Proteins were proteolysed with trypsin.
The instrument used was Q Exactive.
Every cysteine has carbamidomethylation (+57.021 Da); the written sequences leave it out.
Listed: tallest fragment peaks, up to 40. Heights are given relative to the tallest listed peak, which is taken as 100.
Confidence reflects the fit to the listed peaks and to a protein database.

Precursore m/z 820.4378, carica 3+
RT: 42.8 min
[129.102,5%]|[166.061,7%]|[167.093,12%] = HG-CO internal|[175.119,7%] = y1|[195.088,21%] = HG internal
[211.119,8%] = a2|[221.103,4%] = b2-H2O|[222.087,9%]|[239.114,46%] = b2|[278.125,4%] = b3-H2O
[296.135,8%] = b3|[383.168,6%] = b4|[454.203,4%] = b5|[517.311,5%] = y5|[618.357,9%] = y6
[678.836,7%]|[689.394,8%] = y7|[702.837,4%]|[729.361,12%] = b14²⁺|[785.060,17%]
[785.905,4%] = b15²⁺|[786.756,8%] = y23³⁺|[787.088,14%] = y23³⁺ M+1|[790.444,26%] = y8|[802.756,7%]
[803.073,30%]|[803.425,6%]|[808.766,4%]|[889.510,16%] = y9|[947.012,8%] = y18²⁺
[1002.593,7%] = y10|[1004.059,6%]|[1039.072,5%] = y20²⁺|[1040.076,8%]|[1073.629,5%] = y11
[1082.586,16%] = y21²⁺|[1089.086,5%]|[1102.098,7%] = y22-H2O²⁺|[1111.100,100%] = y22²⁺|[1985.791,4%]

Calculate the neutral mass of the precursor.
It comes to 2458.292 Da, via (m/z − 1.00728) × 3.

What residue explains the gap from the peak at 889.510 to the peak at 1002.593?
The gap amounts to 113.083; the matching residue is leucine or isoleucine (L/I) at residue mass 113.084.

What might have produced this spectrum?
THGSALFTRGETQALVTATLGTAR (99%)